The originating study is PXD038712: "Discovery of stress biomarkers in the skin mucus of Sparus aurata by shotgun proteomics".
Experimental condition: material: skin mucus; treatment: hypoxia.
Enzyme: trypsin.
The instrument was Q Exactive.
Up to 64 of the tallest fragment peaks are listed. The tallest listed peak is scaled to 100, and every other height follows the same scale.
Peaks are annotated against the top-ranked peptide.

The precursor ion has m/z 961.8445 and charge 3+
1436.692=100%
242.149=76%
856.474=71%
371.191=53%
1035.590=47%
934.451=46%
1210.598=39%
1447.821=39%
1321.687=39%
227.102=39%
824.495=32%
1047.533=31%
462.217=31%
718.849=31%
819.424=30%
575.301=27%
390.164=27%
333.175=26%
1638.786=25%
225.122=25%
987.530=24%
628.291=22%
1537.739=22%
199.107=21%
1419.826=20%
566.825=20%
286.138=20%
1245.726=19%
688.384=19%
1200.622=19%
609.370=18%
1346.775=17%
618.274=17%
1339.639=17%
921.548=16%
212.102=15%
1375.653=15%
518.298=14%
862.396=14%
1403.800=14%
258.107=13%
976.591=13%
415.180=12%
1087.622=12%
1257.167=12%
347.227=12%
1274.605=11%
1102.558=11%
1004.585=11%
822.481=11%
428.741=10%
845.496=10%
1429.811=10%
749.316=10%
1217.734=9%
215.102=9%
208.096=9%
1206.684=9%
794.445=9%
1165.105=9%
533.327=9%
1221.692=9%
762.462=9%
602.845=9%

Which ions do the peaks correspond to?
333.175 (y3 +GEK), 462.217 (y4 +E), 575.301 (y5 +I), 688.384 (y6 +L), 819.424 (y7 +M), 934.451 (y8 +D), 1047.533 (y9 +I), 1210.598 (y10 +Y), 1339.639 (y11 +E), 1436.692 (y12 +P), 718.849 (y12^2), 1537.739 (y13 +T), 1638.786 (y14 +T), 1165.105 (y20^2), 1200.622 (y21^2 +A), 1257.167 (y22^2 +I), 1321.687 (y23^2 +E), 242.149 (b2 +LQ), 371.191 (b3 +E), 824.495 (b7), 921.548 (b8 +P), 1035.590 (b9 +N), 518.298 (b9^2), 566.825 (b10^2 +P), 1245.726 (b11 +L), 1346.775 (b12 +T), 1447.821 (b13 +T), 225.122 (b2-NH3), 1429.811 (b13-H2O), 1217.734 (a11), 1419.826 (a13), 199.107 (TP internal), 212.102 (PN internal), 227.102 (PE internal), 258.107 (QE internal), 390.164 (PEY internal), 618.274 (PEYID internal), 749.316 (PEYIDM internal)

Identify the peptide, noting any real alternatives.
LQEIALRPNPLTTPEYIDMLIEGEK
Confidence in the match: 0.99
Other possibilities: none close